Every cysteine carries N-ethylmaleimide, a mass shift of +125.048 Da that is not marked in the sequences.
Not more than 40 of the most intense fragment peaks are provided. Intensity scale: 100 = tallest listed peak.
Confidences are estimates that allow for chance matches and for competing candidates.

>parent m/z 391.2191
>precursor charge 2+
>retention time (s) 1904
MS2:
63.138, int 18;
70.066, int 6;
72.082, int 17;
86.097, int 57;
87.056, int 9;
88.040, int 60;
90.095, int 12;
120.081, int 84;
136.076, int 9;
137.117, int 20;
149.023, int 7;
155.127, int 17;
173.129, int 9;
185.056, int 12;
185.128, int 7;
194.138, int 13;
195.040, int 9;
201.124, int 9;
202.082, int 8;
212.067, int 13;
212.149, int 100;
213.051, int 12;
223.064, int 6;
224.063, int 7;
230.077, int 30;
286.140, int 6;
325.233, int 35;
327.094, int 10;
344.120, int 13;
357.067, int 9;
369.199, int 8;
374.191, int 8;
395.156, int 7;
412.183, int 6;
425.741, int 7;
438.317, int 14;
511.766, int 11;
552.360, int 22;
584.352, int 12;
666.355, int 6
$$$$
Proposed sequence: DNNLLGK(+8) [very high, 99%]
Elemental formula: C26[13C]6H56N8[15N]2O12; Cleavages seen: 5 of 6; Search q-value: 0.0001; From protein: Heat shock 70 kDa protein cognate 4 (Hsc70-4, P11147); Taxon: Drosophila melanogaster; Measured neutral mass: 780.424 Da
Marked peaks: imm(L/I) = 86.097, imm(N) = 87.056, a1 = 88.040, y1-H2O = 137.117, y1 = 155.127, y2-H2O = 194.138, a2 = 202.082, b2-H2O = 212.067, y2 = 212.149, b2-NH3 = 213.051, b2 = 230.077, y3 = 325.233, b3-NH3 = 327.094, b3 = 344.120, y4 = 438.317, y5 = 552.360

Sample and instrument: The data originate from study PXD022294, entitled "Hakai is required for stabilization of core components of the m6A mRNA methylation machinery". In terms of species, the sample is from Drosophila melanogaster. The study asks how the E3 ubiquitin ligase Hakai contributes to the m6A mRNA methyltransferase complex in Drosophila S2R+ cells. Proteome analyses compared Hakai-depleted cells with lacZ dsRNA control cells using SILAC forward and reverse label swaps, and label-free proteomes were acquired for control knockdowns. The sample: strain: S2R+; material: cells; silac mix: Hakai knockdown (heavy) vs lacZ control knockdown (light), forward. Digestion protease: trypsin. Note that the data were acquired on Q Exactive Plus with HCD fragmentation.